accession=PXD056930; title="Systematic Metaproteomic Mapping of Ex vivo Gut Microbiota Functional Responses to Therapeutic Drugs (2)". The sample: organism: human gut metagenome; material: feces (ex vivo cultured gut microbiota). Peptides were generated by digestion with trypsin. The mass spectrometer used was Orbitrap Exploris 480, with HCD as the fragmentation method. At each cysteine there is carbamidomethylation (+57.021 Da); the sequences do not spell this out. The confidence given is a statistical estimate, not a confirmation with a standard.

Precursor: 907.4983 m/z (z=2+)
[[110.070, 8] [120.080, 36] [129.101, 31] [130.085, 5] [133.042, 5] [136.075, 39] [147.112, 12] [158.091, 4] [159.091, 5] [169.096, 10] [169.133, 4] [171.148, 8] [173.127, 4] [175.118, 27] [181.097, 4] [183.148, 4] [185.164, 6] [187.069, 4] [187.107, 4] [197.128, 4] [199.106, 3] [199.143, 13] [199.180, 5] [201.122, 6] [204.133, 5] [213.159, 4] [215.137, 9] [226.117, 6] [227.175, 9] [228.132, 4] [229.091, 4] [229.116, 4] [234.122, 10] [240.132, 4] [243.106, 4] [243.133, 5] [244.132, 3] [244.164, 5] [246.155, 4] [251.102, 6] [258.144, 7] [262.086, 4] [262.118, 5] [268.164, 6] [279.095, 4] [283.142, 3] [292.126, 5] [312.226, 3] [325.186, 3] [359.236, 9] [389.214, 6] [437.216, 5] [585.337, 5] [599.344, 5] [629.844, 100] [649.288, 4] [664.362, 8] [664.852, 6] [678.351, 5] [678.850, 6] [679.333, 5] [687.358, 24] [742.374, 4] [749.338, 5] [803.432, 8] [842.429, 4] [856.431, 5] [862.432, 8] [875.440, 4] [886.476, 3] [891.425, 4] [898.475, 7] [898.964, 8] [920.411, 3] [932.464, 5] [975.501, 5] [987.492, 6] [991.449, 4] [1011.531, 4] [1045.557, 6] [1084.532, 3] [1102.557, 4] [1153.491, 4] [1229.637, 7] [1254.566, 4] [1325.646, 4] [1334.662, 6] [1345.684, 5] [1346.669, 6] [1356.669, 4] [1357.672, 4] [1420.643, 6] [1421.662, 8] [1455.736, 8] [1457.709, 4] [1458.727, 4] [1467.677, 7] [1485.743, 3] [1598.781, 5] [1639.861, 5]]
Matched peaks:
175.118 → y1
246.155 → y2
359.236 → y3
585.337 → y5
803.432 → y7
932.464 → y8
1045.557 → y9
629.844 → y11²⁺
687.358 → y12²⁺
199.143 → b2
312.226 → b3
1011.531 → b9
1229.637 → b11
1455.736 → b13
1639.861 → b15
158.091 → y1-NH3
1356.669 → y12-NH3
678.351 → y12-H2O²⁺
678.850 → y12-NH3²⁺
1485.743 → y13-NH3
1598.781 → y14-NH3
171.148 → a2
898.475 → prec-H2O²⁺
898.964 → prec-NH3²⁺
185.164 → internal VI-CO
213.159 → internal VI
215.137 → internal IE-CO
243.133 → internal IE
120.080 → Imm-F
1357.672 → y12-NH3 13C
Peptide candidates: {"VVIEN(+0.98)GRLEAFPEIAR": "firm"}
Backbone bonds with an ion: 11 of 15
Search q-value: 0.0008
Measured neutral mass: 1812.982 Da
Residues the ladder does not order: G6-R7, A10-F11, P12-E13